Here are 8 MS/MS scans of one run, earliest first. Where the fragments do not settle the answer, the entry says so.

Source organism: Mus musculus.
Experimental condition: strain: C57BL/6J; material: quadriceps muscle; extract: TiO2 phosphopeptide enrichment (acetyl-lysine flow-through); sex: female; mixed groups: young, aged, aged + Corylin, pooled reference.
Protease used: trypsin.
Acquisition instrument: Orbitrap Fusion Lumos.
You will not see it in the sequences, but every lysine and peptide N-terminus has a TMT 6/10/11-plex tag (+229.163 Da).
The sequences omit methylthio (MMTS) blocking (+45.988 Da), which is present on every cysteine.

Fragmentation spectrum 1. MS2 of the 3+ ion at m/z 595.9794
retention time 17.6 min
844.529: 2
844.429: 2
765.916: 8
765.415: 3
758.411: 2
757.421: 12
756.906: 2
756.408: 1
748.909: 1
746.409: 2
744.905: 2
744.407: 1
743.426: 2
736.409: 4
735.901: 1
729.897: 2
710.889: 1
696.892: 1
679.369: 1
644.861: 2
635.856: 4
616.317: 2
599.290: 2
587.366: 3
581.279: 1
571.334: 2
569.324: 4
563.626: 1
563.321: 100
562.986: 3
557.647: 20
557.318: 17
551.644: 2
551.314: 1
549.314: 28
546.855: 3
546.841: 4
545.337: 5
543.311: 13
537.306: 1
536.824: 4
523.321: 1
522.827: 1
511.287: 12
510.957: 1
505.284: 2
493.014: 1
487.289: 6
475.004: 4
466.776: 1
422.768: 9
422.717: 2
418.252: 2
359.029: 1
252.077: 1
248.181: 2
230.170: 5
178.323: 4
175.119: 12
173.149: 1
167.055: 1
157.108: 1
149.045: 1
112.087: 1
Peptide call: AAKDEVS[Phospho]ESRR (highly likely, 95%)
Intensity explained: 48%; Source protein: Neurofilament light polypeptide (Nefl, P08551); Measured neutral mass: 1784.916 Da
Fragment matches: 563.321 (parent-H3PO4 3+), 175.119 (y1), 757.421 (b10-H3PO4 2+), 422.768 (b4 2+), 487.289 (b5 2+), 230.170 (intact tag), 536.824 (b6 2+), 635.856 (b8-H3PO4 2+), 844.429 (y7-H3PO4), 571.334 (b7-H3PO4 2+), 422.717 (y7-H3PO4 2+), 616.317 (y5-H3PO4), 844.529 (b4), 418.252 (y3), 112.087 (Imm-R-NH3), 679.369 (b9-H3PO4 2+), 157.108 (y1-H2O)

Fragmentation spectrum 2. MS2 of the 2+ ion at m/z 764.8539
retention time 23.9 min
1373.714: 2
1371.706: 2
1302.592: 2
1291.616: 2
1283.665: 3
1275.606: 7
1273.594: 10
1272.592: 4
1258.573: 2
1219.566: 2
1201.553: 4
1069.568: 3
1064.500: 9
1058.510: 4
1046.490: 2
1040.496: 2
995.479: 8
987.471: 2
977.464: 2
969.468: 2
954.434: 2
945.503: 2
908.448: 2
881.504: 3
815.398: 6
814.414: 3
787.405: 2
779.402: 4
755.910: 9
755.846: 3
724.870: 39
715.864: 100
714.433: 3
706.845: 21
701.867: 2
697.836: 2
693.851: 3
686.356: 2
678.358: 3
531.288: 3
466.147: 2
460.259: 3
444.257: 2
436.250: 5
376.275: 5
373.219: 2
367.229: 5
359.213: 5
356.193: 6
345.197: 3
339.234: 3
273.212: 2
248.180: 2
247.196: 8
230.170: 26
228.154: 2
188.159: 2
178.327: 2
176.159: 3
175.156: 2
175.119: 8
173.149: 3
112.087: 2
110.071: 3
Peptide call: HS[Phospho]SETFSAPTR (almost certain, 98%)
Intensity explained: 52%; Source protein: Insulin receptor substrate 1 (Irs1, P35569); Measured neutral mass: 1527.693 Da
Fragment matches: 715.864 (parent-H3PO4 2+), 230.170 (intact tag), 1064.500 (y10-H3PO4), 995.479 (y9), 175.119 (y1), 356.193 (y3-NH3), 367.229 (b1), 436.250 (b2-H3PO4), 1058.510 (b8-H3PO4), 779.402 (y7), 755.846 (parent-H2O 2+), 110.071 (Imm-H), 339.234 (a1), 678.358 (y6), 531.288 (y5), 987.471 (b7-H3PO4), 908.448 (y8), 373.219 (y3), 977.464 (y9-H2O), 444.257 (y4), 112.087 (Imm-R-NH3)

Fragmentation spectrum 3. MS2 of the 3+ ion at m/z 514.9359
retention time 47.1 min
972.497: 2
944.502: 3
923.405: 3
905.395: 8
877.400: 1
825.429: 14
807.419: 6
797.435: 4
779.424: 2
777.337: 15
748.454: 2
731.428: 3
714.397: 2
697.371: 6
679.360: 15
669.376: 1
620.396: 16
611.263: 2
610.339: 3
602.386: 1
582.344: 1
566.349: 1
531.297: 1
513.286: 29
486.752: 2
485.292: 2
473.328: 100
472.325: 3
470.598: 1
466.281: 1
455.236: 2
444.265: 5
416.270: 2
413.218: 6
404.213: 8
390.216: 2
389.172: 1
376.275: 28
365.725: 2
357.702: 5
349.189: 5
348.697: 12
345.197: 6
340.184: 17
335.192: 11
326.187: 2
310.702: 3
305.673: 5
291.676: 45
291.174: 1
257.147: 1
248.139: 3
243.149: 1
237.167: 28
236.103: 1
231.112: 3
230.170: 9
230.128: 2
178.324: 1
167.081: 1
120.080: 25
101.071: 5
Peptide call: DVS[Phospho]PSQFPK (almost certain, 99%)
Intensity explained: 63%; Source protein: Nascent polypeptide-associated complex subunit alpha, muscle-specific form (Naca, P70670); Measured neutral mass: 1541.786 Da
Fragment matches: 473.328 (y2), 513.286 (b3-H3PO4), 376.275 (y1), 237.167 (y2 2+), 120.080 (Imm-F), 620.396 (y3), 777.337 (b5-H2O), 825.429 (b6-H3PO4), 230.170 (intact tag), 905.395 (b6-H2O), 697.371 (b5-H3PO4), 345.197 (b1), 444.265 (b2), 101.071 (Imm-Q), 923.405 (b6), 731.428 (y4-NH3), 610.339 (b4-H3PO4), 310.702 (y3 2+), 416.270 (a2), 748.454 (y4), 972.497 (b7-H3PO4), 611.263 (b3), 602.386 (y3-H2O)

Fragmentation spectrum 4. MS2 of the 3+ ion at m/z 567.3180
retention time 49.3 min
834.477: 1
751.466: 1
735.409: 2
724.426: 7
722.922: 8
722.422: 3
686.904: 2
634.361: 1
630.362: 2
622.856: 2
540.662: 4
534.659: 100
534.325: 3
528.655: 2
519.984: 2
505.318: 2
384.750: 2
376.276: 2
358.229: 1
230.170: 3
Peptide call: LTVS[Phospho]RVTEEK (about even, 60%); or LT[Phospho]VSRVTEEK (less likely, 35%)
The doubt is over which residue is modified.
Source protein: Titin (Ttn, A2ASS6); Measured neutral mass: 1698.932 Da
Fragment matches, assuming the first: 534.659 (parent-H3PO4 3+), 230.170 (intact tag), 630.362 (y9-H3PO4 2+), 505.318 (y2), 735.409 (y4), 376.276 (y1), 384.750 (b5-H3PO4 2+), 634.361 (y3), 834.477 (y5)

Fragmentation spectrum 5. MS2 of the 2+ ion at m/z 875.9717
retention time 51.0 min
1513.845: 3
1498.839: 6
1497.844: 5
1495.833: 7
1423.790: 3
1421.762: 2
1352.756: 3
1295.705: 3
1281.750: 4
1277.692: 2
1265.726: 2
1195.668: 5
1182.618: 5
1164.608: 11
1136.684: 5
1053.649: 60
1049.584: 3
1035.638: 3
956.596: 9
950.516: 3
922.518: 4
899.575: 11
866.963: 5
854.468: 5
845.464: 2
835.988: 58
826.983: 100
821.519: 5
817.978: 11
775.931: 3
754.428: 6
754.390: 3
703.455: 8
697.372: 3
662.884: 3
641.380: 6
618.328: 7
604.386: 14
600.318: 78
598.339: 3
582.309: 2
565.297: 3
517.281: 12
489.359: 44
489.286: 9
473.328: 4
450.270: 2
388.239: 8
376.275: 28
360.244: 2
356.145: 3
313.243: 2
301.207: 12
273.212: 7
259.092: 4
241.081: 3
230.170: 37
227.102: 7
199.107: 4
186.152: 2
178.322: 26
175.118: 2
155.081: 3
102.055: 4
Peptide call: ASET[Phospho]PGPVVDLK (almost certain, 99%)
Intensity explained: 70%; Source protein: Titin (Ttn, A2ASS6); Measured neutral mass: 1749.929 Da
Fragment matches: 826.983 (parent-H3PO4 2+), 600.318 (b4-H3PO4), 1053.649 (y8), 489.359 (y2), 230.170 (intact tag), 376.275 (y1), 604.386 (y3), 517.281 (b3), 301.207 (b1), 899.575 (y6), 1164.608 (b10-H3PO4), 489.286 (a3), 956.596 (y7), 703.455 (y4), 388.239 (b2), 273.212 (a1), 1136.684 (y9-H3PO4), 866.963 (parent-H2O 2+), 102.055 (Imm-E), 950.516 (b8-H3PO4), 565.297 (int. PGPVVD), 697.372 (b5-H3PO4), 1035.638 (y8-H2O), 1049.584 (b9-H3PO4), 1352.756 (y11-H3PO4), 754.390 (b6-H3PO4), 155.081 (int. PG), 450.270 (int. PGPVV), 1277.692 (b11-H3PO4), 360.244 (a2), 1265.726 (y10-H3PO4)

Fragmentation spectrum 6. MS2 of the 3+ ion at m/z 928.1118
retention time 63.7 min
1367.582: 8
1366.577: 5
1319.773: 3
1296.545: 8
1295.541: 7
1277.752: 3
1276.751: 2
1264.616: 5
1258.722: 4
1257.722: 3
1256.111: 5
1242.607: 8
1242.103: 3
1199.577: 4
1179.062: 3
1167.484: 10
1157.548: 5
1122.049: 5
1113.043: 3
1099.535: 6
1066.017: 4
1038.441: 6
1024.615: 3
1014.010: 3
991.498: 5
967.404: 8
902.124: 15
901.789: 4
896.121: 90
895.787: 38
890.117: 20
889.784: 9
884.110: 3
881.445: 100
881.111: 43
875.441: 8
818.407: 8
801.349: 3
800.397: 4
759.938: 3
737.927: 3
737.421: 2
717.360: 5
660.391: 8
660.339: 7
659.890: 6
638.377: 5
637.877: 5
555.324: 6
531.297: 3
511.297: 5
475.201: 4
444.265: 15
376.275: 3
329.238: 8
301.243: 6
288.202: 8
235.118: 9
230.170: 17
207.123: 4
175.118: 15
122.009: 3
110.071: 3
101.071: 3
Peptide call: VDSEGTCAEQAPHFLLRPTS[Phospho]IR (more likely than not, 70%); or VDSEGTCAEQAPHFLLRPT[Phospho]SIR (less likely, 30%)
The doubt is over which residue is modified.
Source protein: Obscurin (Obscn, A2AAJ9); Measured neutral mass: 2781.314 Da
Fragment matches, assuming the first: 230.170 (intact tag), 444.265 (b2), 175.118 (y1), 1167.484 (b9), 288.202 (y2), 818.407 (b6), 660.391 (y11-H3PO4 2+ isotope), 1367.582 (b11 isotope), 329.238 (b1), 967.404 (b7), 1296.545 (b10 isotope), 1295.541 (b10), 660.339 (b4), 1038.441 (b8), 301.243 (a1), 659.890 (y11-H3PO4 2+), 555.324 (y5-H3PO4), 1366.577 (b11), 717.360 (b5), 800.397 (b6-H2O), 110.071 (Imm-H), 531.297 (b3), 101.071 (Imm-Q)

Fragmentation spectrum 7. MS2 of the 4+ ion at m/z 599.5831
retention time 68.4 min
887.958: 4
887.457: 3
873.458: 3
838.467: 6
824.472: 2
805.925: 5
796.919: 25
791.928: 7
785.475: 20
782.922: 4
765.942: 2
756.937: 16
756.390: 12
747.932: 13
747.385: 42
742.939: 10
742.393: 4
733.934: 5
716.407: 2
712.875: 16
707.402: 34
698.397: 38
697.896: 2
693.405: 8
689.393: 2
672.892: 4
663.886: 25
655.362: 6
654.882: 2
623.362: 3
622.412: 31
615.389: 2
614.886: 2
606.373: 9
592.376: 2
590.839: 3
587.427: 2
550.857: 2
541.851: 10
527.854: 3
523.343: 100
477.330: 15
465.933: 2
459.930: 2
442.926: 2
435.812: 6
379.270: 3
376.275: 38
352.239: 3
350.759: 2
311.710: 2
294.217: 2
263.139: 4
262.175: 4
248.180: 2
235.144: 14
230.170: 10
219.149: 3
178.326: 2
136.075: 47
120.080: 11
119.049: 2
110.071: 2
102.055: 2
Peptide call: KLGLT[Phospho]EEDSVYVFK (almost certain, 99%)
Intensity explained: 79%; Source protein: Calsequestrin-1 (Casq1, O09165); Measured neutral mass: 2394.303 Da
Fragment matches: 523.343 (y2), 136.075 (Imm-Y), 747.385 (b9-H2O 2+), 376.275 (y1), 707.402 (b9-H3PO4 2+), 622.412 (y3), 663.886 (b8-H3PO4 2+), 796.919 (b10-H2O 2+), 785.475 (y4), 712.875 (b8 2+), 756.937 (b10-H3PO4 2+), 477.330 (b5-H3PO4 2+), 235.144 (int. VY-CO), 756.390 (b9 2+), 120.080 (Imm-F), 541.851 (b6-H3PO4 2+), 230.170 (intact tag), 606.373 (b7-H3PO4 2+), 435.812 (b4 2+), 655.362 (b7 2+), 838.467 (b11-H3PO4 2+), 805.925 (b10 2+), 887.958 (b11 2+ isotope), 263.139 (int. VY), 262.175 (y2 2+), 379.270 (b3 2+), 590.839 (b6 2+), 887.457 (b11 2+), 587.427 (b1), 102.055 (Imm-E), 350.759 (b2 2+), 294.217 (b1 2+), 311.710 (y3 2+)

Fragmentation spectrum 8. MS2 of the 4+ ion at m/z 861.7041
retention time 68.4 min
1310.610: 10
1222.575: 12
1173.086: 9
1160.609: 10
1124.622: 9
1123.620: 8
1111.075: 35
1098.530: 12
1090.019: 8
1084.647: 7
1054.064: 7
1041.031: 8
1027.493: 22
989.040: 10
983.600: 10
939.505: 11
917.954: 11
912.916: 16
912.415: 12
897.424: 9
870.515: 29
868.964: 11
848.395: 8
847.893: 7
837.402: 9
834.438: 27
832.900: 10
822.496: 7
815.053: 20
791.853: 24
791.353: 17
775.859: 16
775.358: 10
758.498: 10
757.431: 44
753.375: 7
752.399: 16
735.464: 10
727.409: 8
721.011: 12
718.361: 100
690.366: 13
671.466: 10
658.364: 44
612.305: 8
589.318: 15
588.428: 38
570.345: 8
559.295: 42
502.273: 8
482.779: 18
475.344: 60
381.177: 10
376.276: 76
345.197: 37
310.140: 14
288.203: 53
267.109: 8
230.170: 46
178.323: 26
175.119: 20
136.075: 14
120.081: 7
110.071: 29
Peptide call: DPFEPPDAPDKPIVEDVTSNSM[Oxidation]LVK (highly likely, 90%)
Intensity explained: 49%; Source protein: Titin (Ttn, A2ASS6); Measured neutral mass: 3442.787 Da
Fragment matches: 718.361 (b4), 376.276 (y1), 475.344 (y2), 230.170 (intact tag), 588.428 (y3), 345.197 (b1), 1111.075 (b16 2+), 834.438 (b11 2+), 1027.493 (b7), 589.318 (b3), 310.140 (int. PPD), 690.366 (a4), 1098.530 (b8), 939.505 (b13 2+), 1160.609 (b17 2+), 735.464 (y4), 758.498 (y5-CH4SO), 671.466 (y4-CH4SO), 381.177 (int. PPDA), 1310.610 (b10), 989.040 (b14 2+), 1124.622 (y8), 570.345 (int. PDK), 822.496 (y5), 120.081 (Imm-F)